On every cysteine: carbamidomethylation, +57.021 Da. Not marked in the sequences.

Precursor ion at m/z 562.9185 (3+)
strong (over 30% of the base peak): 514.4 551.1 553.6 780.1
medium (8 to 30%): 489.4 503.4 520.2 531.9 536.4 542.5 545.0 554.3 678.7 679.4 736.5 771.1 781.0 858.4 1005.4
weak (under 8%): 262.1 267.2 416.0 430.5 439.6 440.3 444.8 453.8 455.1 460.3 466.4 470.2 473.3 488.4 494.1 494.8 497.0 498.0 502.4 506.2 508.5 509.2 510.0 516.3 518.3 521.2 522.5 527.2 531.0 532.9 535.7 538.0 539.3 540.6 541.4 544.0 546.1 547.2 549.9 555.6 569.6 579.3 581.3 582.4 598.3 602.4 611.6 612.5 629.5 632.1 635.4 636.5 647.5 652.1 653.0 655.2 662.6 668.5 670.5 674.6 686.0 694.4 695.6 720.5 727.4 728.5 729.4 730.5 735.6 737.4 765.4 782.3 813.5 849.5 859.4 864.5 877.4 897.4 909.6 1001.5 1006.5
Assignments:
466.4 y4
581.3 y5 +D
694.4 y6 +L
678.7 y12²⁺
736.5 y13²⁺ +D
780.1 y14²⁺ +S
553.6 b11²⁺
545.0 b11-H2O²⁺
514.4 y14-H2O³⁺ or b15³⁺
771.1 b15²⁺ or y14-H2O²⁺
582.4 y5+i
Sequence: GASDSMHGYSLDFATK (99%)
Mods: none | Chemical formula: C72H107N19O26S | Theoretical neutral mass: 1685.7355 Da | Precursor neutral mass: 1685.734 Da | Order not shown by the fragments: G1-A2, S5-S10, F13-K16

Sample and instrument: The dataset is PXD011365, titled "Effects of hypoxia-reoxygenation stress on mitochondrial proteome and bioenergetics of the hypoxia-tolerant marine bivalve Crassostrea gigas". Biological source: Magallana gigas. Recorded for this sample: material: gill mitochondria; extract: phosphoprotein-enriched mitochondrial proteins. Digestion protease: trypsin. MS2 resolution: low (0.5 m/z tolerance).